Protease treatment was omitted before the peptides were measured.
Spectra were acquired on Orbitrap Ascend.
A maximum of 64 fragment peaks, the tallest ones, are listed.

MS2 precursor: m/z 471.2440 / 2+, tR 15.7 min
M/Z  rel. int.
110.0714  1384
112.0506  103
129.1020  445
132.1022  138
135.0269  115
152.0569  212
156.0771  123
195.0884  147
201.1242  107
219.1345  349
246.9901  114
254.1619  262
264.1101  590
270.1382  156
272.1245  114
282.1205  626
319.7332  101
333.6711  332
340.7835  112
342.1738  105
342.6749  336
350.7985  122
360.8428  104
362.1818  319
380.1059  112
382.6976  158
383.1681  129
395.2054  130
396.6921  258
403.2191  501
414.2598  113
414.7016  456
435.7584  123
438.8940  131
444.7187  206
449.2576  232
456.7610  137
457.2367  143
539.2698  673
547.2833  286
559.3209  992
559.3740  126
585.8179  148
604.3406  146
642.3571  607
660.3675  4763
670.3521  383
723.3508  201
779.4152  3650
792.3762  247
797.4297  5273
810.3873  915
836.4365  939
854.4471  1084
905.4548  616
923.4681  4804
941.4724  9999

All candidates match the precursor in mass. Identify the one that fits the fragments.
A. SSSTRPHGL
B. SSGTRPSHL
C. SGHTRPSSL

Answer C: SGHTRPSSL. Ion matches (b and y): 3 for A, 3 for B and 14 for C.

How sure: confident, 99%
Matched peaks: 110.0714 imm. H | 132.1022 y1 | 195.0884 int. GH | 201.1242 y2-H2O | 219.1345 y2 | 254.1619 int. RP | 264.1101 b3-H2O | 270.1382 b5^2+ | 272.1245 int. PSS | 282.1205 b3 | 362.1818 b7^2+ | 383.1681 b4 | 396.6921 b8-H2O^2+ | 403.2191 y4 | 539.2698 b5 | 559.3209 y5 | 642.3571 y6-H2O | 660.3675 y6 | 723.3508 b7 | 779.4152 y7-H2O | 792.3762 b8-H2O | 797.4297 y7 | 810.3873 b8 | 836.4365 y8-H2O | 854.4471 y8